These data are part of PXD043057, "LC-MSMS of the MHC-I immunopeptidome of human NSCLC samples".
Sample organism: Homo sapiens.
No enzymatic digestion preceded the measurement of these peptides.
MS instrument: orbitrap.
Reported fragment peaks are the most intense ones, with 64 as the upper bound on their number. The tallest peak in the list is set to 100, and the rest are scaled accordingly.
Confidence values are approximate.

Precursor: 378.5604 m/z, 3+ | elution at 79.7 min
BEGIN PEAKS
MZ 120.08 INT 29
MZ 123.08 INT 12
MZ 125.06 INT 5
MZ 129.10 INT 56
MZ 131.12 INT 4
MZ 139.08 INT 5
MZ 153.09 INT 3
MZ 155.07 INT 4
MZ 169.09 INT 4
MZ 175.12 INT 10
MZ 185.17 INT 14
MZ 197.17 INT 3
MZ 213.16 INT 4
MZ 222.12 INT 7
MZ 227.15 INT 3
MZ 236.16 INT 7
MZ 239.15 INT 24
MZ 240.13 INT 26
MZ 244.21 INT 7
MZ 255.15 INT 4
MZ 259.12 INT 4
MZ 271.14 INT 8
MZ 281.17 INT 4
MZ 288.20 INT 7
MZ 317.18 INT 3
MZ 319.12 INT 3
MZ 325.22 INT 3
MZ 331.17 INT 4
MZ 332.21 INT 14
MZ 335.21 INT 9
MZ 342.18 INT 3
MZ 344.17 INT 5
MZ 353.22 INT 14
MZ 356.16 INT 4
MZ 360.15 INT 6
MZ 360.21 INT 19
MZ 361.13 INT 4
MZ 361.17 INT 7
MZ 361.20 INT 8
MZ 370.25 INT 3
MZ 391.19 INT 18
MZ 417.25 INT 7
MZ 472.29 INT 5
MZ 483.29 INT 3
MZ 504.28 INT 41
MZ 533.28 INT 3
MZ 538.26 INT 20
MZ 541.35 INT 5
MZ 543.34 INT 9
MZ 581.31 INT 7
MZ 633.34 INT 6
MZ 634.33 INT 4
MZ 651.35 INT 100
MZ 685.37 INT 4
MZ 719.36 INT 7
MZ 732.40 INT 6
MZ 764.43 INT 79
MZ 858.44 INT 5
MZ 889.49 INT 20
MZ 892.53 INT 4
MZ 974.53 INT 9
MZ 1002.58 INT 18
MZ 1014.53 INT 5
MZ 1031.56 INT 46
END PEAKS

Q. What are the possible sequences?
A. IQKLFSERI
Certainty: 99%

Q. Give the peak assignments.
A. 288.20 y2, 417.25 y3, 504.28 y4, 651.35 y5, 764.43 y6, 892.53 y7, 370.25 b3, 1002.58 b8, 633.34 y5-18, 634.33 y5-17, 353.22 b3-17, 120.08 immonium F